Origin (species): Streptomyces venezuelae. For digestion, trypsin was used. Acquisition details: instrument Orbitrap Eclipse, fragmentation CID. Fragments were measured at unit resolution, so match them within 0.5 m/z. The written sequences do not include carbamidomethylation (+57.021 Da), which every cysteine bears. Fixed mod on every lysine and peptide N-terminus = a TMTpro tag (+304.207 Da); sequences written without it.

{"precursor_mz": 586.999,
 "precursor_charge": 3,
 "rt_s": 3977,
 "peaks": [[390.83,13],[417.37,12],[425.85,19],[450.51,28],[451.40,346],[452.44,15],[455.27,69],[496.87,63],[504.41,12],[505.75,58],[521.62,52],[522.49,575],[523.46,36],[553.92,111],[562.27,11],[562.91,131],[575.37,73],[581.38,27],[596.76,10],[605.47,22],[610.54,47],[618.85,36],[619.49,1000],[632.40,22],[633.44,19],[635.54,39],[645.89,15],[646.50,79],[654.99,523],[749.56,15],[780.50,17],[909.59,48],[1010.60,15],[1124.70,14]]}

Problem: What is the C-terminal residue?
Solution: It is lysine (K).

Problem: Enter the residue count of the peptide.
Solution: It has 11 residues.

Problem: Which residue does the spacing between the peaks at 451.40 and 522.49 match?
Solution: The gap comes to 71.09. The residue that fits is alanine (A), residue mass 71.04.

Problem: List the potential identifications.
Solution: AAADFETNLAK
Certainty: 0.99
Runners-up: nothing close

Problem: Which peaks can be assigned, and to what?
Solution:
451.40 → y1
522.49 → y2
635.54 → y3
749.56 → y4
780.50 → b5
909.59 → b6
455.27 → b6^2
1010.60 → b7
505.75 → b7^2
1124.70 → b8
562.91 → b8^2
619.49 → b9^2
654.99 → b10^2
496.87 → b7-H2O^2
553.92 → b8-H2O^2
610.54 → b9-H2O^2
605.47 → a4
581.38 → prec-H2O^3
452.44 → y1 isotope
523.46 → y2 isotope

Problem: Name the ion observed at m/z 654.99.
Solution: m/z 654.99 is labelled b10^2, which refers to the first 10 residues (AAADFETNLA), charge 2+.

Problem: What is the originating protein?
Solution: Cellulose-binding protein (DEJ50_10555, A0A5P2D4E7), residues 173 to 183; number of other genes with the same peptide: 4.

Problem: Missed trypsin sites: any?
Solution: No.